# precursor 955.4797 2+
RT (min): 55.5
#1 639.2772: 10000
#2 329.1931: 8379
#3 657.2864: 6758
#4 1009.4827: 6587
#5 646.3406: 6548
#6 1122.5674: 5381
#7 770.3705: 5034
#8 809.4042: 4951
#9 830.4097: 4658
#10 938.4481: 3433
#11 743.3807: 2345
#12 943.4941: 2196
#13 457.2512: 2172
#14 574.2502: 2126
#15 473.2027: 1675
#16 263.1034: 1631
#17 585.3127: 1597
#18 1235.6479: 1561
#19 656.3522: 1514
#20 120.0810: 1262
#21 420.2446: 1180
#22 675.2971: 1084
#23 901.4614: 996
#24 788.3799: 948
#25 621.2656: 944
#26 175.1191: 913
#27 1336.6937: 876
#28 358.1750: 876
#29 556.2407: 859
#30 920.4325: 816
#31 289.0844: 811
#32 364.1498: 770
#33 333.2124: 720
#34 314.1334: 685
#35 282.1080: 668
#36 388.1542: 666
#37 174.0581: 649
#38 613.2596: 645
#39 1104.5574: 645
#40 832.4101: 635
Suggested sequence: [Gln->pyro-Glu]-QVFDTTLLAEYPESSVK
Conf.: secure, 99%
Mods: cyclisation to pyroglutamate on the N-terminus
Calculated mass: 1908.9357 Da
Intensity explained: 60%
From protein: Protein-lysine methyltransferase METTL21C (METTL21C, Q5VZV1)
Location: 239-255
Protein's organism: Homo sapiens
Precursor neutral mass: 1908.945 Da
Residues the ladder does not order: Q1-F3, P12-E13, S15-K17
Interpreted peaks: y3 +SVK (333.2124); y4 +S (420.2446); y6 +PE (646.3406); y7 +Y (809.4042); y8 +E (938.4481); y9 +A (1009.4827); y10 +L (1122.5674); y11 +L (1235.6479); y12 +T (1336.6937); b3 +[Gln->pyro-Glu]-QVF (358.1750); b4 +D (473.2027); b5 +T (574.2502); b6 +T (675.2971); b7 +L (788.3799); b8 +L (901.4614); y8-H2O (920.4325); y10-H2O (1104.5574); b5-H2O (556.2407); b6-H2O (657.2864); b7-H2O (770.3705); int FD (263.1034); int PES (314.1334); int FDT (364.1498); Imm-F (120.0810)

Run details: The biological material was derived from Homo sapiens. The peptides come from proteins digested with trypsin. Fragmentation was done with HCD.